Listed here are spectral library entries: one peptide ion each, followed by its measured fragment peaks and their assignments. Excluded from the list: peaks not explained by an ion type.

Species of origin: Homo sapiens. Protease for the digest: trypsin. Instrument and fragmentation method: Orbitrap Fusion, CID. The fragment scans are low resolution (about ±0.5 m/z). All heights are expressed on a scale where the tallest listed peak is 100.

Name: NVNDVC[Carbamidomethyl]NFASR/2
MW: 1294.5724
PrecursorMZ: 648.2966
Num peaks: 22
214.2 10 b2
262.1 9 y2
333.2 13 y3
443.3 10 b4
480.3 9 y4
525.2 15 b5-17
542.1 46 b5 or y9^2+
591.4 25 y10^2+
594.1 20 y5
702.3 8 b6
754.3 72 y6
755.3 27 y6 isotope
853.4 20 y7
854.5 9 y7 isotope
946.3 6 b8-17
968.5 20 y8
969.5 15 y8 isotope
1017.5 5 b9-17
1034.4 10 b9
1065.3 7 y9-17
1082.4 100 y9
1083.5 63 y9 isotope
Assignment confidence: firm, 99%